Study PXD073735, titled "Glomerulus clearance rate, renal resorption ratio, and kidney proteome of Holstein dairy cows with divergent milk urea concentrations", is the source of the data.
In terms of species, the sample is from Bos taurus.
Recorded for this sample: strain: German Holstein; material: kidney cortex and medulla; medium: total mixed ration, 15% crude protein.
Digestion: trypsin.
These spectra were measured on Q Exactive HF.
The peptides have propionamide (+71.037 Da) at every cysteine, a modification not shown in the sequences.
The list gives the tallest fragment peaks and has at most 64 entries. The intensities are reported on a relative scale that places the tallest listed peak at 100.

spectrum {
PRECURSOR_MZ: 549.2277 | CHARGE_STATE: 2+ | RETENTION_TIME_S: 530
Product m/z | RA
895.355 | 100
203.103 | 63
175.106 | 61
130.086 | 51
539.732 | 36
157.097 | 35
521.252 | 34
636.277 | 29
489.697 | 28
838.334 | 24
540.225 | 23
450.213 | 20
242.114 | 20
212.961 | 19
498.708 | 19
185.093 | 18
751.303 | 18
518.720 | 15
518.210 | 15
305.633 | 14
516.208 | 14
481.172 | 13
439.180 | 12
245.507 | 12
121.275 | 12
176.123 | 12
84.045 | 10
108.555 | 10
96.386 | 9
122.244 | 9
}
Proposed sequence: TTGSDDATCR [99%]
Calculated monoisotopic mass: 1096.4455 Da
Error: -4.2 ppm
Intensity explained: 62%
Bonds covered: 7 of 9
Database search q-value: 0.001
Neutral mass: 1096.441 Da
Order not shown by the fragments: T8-R10
What each peak is: 175.106 [a2]; 185.093 [b2-H2O]; 203.103 [b2]; 242.114 [b3-H2O]; 439.180 [y8-H2O++]; 450.213 [y3]; 489.697 [y9-H2O++]; 498.708 [y9++]; 521.252 [y4]; 540.225 [p-H2O++]; 636.277 [y5]; 751.303 [y6]; 838.334 [y7]; 895.355 [y8]